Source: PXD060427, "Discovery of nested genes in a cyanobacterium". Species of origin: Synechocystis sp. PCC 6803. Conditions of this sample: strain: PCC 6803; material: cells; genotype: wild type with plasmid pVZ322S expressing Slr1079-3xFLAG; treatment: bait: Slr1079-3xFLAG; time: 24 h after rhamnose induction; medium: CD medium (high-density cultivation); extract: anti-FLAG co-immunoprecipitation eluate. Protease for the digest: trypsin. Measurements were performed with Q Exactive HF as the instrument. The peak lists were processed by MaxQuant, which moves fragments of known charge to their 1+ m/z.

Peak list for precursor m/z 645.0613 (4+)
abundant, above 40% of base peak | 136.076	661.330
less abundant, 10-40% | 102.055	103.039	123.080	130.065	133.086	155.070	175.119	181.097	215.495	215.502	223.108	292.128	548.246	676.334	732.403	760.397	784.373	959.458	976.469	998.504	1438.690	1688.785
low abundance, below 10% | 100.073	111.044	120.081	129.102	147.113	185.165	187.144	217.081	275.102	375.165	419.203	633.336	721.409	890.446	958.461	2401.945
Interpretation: RFDELVESYSGEDLTDYNLRR, probability 0.99
Modified residues: none; Calculated mass: 2576.2143 Da; Intensity explained: 57%; Cleavages seen: 10 of 20; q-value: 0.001; Source protein: NAD(P)H-quinone oxidoreductase subunit M (ndhM, P74338); Residues: 52-72; Species: Synechocystis sp.; Measured neutral mass: 2576.216 Da; Stretches of unproven order: R1-D3, G11-D16, Y17-R20
Fragment annotation: 136.076 = imm(Y), 661.330 = b(5), 760.397 = b(6), 548.246 = b(4), 1438.690 = y(12), 732.403 = a(6), 676.334 = y(11)++, 1688.785 = y(14), 102.055 = imm(E), 175.119 = y(1), 976.469 = b(8), 419.203 = b(3), 721.409 = y(5), 217.081 = int(ES), 120.081 = imm(F), 633.336 = a(5), 958.461 = b(8)-H2O